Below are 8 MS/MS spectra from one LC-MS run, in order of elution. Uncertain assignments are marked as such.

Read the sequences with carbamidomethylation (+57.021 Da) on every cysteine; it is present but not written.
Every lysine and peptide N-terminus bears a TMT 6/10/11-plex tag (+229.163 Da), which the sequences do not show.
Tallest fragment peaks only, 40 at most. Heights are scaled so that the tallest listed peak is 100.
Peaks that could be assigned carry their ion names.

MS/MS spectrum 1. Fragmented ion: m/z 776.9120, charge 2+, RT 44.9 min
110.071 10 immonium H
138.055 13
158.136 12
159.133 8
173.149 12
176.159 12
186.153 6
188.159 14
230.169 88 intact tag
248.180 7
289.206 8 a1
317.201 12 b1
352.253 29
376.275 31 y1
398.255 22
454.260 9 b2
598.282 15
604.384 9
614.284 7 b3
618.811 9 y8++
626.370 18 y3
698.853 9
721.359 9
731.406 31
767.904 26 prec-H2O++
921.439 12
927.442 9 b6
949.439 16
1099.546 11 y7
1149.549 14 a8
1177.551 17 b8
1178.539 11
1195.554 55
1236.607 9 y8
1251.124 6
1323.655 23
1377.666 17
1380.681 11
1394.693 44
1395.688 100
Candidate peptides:
- SHCIAEVEK plus a sodium ion in place of a proton (+21.982 Da), site not determined, probability 90%
Source protein: Albumin (ALB, P02769)
Location: 310-318

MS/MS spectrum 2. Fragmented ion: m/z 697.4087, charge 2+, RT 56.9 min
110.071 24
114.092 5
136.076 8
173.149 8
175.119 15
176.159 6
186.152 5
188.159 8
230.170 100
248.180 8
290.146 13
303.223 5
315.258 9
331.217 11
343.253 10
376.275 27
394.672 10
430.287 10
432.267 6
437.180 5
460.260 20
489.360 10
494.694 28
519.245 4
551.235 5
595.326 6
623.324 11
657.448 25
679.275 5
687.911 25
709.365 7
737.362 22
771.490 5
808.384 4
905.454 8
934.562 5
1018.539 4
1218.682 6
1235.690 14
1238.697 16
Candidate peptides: none found

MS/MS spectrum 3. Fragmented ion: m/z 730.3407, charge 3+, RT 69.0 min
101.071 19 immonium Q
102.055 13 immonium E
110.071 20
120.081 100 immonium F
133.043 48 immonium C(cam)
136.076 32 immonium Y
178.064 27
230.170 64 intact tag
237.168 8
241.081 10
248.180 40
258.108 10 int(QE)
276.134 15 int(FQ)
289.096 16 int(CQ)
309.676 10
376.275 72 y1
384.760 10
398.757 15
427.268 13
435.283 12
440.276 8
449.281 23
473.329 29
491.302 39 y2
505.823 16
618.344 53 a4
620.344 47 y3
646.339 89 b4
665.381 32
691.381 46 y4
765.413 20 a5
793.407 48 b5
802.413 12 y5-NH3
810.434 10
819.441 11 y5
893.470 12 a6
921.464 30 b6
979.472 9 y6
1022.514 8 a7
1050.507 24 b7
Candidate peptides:
- YN(-nh3)GVFQECCQAEDK, probability 70%

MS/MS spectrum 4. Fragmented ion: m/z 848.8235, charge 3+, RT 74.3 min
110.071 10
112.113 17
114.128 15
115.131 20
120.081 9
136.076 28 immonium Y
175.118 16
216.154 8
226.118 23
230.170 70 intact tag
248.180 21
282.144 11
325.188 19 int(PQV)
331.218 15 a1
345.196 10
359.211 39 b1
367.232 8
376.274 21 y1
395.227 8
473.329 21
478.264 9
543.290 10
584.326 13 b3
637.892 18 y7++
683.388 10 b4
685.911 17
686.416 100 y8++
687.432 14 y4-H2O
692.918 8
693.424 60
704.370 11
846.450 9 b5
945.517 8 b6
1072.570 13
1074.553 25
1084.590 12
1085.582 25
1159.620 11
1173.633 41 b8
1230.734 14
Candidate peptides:
- EPQVYVLDPPKDELSK, probability 75%

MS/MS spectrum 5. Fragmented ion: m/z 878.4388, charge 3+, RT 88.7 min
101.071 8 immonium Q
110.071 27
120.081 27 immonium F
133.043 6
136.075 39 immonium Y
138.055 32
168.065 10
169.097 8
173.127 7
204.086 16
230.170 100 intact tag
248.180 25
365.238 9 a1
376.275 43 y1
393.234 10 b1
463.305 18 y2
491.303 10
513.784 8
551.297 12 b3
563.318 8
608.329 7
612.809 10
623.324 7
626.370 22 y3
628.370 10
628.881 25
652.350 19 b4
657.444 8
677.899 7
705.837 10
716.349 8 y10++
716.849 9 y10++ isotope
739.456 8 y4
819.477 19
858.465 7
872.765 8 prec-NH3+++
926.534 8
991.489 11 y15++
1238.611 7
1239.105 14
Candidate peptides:
- YGTTPPQLDADSSYFLYSK with a sodium ion in place of a proton (+21.982 Da); the site is not settled, probability 40%

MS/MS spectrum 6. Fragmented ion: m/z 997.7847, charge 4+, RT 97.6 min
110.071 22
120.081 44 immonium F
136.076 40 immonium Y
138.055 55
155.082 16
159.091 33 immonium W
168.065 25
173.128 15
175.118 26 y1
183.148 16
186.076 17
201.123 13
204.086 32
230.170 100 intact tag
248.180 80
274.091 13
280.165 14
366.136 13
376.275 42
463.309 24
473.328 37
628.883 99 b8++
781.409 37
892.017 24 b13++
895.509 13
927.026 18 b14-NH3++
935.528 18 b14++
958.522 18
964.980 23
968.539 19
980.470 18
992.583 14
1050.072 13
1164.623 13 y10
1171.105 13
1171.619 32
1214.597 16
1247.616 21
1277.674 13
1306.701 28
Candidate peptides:
- ESGPSLVKPSQTLSLTCTVSGFSLSNYAVGWVR at M+2, probability 35%
- ESGPSLVKPSQTLSLTCTASGFSLSSYGINWVR, probability 15%
Another sequence also explains some of the peaks.

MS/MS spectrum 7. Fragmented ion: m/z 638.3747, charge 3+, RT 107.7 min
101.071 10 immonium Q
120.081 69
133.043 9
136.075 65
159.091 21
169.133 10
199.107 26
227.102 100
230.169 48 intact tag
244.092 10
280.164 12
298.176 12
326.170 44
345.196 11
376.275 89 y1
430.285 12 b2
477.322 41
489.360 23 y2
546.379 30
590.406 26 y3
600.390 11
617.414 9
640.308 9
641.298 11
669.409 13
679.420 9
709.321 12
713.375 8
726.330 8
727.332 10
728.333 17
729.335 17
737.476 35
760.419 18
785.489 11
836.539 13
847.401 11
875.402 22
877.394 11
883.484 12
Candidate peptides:
- SLSPNHNTLQTLK at M+2, probability 45%

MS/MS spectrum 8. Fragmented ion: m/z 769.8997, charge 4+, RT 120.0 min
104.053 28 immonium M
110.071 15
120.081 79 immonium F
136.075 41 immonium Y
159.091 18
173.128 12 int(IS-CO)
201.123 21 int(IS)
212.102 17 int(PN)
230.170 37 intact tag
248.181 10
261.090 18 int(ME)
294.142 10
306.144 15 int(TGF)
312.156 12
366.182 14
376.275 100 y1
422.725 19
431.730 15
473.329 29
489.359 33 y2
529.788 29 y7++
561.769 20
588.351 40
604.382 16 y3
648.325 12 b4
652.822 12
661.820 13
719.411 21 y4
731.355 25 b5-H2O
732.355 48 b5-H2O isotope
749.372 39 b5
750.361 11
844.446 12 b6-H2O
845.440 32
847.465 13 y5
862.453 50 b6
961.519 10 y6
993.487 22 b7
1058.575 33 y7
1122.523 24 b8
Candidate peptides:
- DATMTIMEISLLTGFYPNQDDLK at M+2, probability 99%
Modifications: only the fixed ones
Cleavages seen: 12 of 22
Source protein: Complement C3 (LOC528040, E1B805)
Location: 1397-1419

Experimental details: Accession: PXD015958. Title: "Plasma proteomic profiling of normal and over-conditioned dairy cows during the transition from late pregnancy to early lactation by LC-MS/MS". Species sampled: Bos taurus. Sample details: strain: Holstein; material: blood plasma. The protease used was trypsin. The measurements were made on Q Exactive Plus.